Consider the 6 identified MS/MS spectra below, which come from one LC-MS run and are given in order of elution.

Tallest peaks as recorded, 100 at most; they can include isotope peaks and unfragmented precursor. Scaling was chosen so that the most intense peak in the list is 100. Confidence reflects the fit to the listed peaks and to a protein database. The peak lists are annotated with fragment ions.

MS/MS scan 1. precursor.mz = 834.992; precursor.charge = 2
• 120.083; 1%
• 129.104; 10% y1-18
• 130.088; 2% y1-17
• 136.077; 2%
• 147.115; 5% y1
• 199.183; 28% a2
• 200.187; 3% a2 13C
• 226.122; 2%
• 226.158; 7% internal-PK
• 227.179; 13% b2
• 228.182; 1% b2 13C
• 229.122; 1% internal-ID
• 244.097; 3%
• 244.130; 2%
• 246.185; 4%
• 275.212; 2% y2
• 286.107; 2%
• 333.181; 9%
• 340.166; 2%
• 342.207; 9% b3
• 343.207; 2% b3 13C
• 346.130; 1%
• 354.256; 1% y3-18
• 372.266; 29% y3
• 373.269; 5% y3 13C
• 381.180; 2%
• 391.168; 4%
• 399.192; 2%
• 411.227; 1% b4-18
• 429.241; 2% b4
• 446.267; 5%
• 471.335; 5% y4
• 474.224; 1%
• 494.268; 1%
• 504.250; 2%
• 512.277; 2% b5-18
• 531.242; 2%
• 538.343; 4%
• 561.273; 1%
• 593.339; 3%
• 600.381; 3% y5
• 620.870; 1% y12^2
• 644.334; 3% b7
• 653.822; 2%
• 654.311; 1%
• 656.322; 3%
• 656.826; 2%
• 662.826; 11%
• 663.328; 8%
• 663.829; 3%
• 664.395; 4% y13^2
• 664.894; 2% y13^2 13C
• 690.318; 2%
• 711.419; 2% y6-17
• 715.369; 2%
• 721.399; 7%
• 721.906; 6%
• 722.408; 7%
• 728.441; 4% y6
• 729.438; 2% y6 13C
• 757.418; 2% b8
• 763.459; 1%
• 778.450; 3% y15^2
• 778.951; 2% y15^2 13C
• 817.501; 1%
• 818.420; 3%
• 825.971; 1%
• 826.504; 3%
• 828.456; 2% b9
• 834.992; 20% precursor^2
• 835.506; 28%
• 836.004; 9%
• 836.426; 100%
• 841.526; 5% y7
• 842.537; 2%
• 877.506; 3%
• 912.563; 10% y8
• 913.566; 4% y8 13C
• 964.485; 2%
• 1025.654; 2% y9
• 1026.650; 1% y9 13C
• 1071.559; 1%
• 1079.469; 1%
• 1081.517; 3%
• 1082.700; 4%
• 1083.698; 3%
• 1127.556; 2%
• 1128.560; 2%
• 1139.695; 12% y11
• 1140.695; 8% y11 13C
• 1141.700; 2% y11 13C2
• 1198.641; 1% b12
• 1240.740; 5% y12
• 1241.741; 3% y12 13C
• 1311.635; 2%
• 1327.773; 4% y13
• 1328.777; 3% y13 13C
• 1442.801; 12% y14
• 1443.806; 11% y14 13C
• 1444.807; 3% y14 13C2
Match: IIDSTGGLALQEVPKK
Posterior probability: 99%
PTMs: none | Explained intensity: 49%

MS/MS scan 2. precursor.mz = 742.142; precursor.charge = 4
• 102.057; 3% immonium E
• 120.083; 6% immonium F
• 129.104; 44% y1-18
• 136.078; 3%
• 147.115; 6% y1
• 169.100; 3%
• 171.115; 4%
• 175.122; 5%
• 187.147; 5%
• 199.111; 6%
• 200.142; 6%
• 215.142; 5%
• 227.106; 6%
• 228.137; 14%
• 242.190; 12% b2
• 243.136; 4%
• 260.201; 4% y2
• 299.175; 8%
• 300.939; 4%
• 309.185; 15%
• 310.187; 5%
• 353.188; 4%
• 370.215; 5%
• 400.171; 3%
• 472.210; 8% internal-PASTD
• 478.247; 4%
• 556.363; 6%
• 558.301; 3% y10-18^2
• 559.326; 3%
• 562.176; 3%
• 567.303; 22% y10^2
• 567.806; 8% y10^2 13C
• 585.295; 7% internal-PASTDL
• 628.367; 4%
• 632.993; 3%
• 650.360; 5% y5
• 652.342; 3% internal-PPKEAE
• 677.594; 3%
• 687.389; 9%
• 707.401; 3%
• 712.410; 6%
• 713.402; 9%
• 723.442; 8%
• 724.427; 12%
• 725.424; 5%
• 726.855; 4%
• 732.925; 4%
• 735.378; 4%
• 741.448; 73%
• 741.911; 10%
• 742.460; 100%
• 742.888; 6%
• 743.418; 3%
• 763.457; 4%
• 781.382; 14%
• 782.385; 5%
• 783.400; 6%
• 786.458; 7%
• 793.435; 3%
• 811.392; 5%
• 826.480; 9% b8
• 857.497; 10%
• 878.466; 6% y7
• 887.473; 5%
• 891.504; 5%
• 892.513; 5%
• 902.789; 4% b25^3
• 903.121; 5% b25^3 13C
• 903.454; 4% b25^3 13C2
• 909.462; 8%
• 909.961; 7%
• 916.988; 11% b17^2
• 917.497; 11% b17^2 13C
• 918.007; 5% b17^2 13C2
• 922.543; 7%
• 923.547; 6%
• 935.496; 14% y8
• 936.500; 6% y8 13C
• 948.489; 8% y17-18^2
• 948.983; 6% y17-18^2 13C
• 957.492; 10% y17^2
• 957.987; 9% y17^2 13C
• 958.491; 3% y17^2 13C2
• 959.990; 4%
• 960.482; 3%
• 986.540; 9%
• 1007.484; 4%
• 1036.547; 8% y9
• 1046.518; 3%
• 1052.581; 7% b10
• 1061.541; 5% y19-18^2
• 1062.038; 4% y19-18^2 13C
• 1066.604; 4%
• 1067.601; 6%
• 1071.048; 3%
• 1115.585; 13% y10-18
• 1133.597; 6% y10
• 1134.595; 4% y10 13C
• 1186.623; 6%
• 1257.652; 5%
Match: LKPASTDLPEPPKEAEEPTGDLNFEIK
Posterior probability: 90%
PTMs: none | Explained intensity: 35%
Likely also present: LNAAEEAVQEAAIR/2 at m/z 742.90, with 175.122 = y1 | 228.137 = b2 | 299.175 = b3 | 370.215 = b4 | 559.326 = y5 | 687.389 = y6 | 786.458 = y7 | 857.497 = y8 | 986.540 = y9 | 1186.623 = y11 | 1257.652 = y12

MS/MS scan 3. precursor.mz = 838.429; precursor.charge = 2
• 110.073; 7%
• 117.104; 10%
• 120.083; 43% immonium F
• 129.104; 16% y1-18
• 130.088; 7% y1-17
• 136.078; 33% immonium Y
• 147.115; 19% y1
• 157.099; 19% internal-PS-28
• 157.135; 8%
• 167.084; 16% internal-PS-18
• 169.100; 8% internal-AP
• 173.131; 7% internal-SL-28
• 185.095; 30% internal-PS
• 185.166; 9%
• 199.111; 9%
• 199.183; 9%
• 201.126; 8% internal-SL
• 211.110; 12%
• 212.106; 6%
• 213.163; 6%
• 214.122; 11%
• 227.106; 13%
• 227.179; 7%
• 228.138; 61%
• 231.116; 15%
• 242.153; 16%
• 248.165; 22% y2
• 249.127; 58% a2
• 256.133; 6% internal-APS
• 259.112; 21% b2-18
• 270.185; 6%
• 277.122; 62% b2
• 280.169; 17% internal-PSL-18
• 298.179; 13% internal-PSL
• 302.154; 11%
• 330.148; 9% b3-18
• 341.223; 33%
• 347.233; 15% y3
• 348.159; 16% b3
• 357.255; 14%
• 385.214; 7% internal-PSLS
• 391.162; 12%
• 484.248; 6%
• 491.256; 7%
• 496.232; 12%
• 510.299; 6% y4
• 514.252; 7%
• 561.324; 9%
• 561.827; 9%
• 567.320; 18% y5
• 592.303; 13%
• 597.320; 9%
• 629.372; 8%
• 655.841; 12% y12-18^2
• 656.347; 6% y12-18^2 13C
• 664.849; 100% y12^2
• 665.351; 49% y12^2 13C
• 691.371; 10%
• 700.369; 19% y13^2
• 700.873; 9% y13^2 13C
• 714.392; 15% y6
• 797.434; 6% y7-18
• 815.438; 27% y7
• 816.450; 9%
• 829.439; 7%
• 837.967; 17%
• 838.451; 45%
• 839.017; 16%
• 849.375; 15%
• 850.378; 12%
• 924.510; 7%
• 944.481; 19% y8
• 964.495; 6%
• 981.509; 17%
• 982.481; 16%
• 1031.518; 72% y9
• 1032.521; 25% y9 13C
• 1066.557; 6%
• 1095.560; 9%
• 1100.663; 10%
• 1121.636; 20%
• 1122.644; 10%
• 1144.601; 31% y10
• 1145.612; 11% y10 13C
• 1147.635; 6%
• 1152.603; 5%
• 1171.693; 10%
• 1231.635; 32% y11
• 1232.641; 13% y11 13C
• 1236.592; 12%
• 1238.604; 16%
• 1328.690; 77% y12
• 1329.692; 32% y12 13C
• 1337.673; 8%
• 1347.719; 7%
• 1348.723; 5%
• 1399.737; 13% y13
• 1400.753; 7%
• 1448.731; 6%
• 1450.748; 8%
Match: EFAPSLSETFGYVTK
Posterior probability: 99%
PTMs: none | Explained intensity: 61%

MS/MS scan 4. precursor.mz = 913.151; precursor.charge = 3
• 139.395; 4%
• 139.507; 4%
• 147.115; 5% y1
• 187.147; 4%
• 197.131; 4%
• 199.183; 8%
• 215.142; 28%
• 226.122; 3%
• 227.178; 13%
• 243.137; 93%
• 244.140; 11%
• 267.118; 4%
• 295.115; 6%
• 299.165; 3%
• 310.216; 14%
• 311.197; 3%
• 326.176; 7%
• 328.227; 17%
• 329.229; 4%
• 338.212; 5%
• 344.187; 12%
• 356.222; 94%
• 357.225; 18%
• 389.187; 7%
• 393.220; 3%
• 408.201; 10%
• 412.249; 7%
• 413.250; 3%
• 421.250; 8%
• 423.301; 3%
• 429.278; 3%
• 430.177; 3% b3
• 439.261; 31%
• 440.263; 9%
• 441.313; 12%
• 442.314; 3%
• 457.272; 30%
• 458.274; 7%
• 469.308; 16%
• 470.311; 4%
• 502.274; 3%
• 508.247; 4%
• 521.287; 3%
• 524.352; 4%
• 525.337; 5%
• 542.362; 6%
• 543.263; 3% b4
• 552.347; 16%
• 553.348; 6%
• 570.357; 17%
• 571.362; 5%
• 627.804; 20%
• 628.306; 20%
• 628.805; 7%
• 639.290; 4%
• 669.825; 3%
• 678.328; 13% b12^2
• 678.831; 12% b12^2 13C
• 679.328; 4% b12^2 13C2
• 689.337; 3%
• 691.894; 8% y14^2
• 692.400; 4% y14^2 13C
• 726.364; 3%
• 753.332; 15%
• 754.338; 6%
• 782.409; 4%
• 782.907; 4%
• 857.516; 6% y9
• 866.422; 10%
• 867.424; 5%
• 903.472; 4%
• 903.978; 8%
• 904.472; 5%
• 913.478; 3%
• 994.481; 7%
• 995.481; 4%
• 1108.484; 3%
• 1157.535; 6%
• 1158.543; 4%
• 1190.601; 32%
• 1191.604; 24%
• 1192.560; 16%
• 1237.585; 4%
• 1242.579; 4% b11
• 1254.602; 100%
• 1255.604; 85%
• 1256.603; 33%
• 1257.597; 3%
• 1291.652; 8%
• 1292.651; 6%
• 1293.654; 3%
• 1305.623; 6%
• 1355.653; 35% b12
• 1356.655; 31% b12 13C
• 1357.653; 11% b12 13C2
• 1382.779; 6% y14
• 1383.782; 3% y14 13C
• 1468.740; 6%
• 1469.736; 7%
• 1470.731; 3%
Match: EHYLPISSEGELPQSNVGAVLAIADK
Posterior probability: 90%
PTMs: none | Explained intensity: 12%
Likely also present: IELLTPYQINMDM(ox)VK/2 at m/z 912.48, with 243.137 = b2 | 356.222 = b3 | 393.220 = y3 | 469.308 = b4 | 508.247 = y4 | 570.357 = b5 | 639.290 = y5 | 753.332 = y6 | 866.422 = y7 | 994.481 = y8 | 1254.602 = y10 | 1468.740 = y12

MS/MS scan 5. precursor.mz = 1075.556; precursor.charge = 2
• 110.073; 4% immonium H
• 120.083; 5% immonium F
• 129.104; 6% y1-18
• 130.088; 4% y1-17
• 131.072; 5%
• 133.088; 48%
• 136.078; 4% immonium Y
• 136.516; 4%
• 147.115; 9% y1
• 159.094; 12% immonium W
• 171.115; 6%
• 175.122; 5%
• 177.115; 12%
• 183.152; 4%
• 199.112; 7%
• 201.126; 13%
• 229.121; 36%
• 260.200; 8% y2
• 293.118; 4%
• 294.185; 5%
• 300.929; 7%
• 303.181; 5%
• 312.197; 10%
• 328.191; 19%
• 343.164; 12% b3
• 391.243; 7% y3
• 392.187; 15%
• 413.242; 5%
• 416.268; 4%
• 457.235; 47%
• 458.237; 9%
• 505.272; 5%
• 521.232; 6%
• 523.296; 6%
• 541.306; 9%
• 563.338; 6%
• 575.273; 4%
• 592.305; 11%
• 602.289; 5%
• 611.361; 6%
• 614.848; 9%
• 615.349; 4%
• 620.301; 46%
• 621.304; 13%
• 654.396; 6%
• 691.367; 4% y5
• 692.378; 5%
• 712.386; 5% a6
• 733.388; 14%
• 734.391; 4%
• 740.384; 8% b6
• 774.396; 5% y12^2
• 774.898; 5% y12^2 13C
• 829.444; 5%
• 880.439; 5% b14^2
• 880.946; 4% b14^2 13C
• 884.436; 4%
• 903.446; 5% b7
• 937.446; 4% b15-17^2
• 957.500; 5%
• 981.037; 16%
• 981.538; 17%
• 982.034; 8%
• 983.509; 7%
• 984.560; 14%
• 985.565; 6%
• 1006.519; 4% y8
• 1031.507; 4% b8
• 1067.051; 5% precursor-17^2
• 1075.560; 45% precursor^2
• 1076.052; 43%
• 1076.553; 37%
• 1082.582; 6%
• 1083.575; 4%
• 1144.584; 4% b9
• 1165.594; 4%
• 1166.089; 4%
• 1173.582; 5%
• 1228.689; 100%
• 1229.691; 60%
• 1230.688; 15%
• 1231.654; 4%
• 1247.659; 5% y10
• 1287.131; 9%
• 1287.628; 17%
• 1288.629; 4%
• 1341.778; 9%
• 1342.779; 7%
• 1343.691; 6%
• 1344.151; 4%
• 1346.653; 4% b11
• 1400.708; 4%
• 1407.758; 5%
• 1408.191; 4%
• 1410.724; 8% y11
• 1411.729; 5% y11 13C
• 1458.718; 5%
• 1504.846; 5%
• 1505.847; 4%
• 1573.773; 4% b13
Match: LNDLFHYQLSDINWMLK
Posterior probability: 99%
PTMs: none | Explained intensity: 19%

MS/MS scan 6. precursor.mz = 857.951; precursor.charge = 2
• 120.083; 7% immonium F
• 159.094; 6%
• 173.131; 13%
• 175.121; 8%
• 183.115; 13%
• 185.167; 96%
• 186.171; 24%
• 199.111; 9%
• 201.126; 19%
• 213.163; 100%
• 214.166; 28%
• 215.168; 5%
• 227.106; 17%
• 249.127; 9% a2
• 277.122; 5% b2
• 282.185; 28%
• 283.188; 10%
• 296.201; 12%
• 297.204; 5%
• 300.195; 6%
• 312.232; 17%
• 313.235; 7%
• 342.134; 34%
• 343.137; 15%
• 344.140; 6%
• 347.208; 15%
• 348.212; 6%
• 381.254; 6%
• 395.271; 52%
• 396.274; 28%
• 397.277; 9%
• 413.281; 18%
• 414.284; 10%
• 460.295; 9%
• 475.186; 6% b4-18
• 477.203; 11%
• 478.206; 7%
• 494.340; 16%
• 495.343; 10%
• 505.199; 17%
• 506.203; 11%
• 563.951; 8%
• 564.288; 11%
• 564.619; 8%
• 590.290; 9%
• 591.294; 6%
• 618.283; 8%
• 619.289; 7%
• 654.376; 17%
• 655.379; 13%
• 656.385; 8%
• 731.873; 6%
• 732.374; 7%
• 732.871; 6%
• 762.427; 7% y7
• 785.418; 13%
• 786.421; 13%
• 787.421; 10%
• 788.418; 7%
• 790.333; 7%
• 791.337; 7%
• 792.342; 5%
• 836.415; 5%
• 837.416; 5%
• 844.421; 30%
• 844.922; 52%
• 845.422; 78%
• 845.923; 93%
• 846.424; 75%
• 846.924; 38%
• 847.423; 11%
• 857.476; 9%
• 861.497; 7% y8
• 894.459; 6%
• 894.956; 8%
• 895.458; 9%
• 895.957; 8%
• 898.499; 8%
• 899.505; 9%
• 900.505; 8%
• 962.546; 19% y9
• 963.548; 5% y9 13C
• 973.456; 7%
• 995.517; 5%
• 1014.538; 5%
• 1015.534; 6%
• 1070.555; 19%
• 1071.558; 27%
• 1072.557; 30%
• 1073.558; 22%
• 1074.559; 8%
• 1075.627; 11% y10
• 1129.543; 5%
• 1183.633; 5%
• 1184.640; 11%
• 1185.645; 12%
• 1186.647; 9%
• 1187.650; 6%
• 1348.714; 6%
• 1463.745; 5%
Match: EFTDFLTVNTMLGVK
Posterior probability: 90%
PTMs: none | Explained intensity: 5%

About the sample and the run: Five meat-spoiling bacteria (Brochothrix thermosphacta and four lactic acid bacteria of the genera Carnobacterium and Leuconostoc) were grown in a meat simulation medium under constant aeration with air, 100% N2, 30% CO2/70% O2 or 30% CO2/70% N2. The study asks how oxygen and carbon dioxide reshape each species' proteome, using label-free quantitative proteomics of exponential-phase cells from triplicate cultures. Sample details: material: bacterial cells; medium: meat simulation medium; time: exponential growth phase. Enzyme used for proteolysis: trypsin. Acquisition: HCD on Q Exactive HF-X.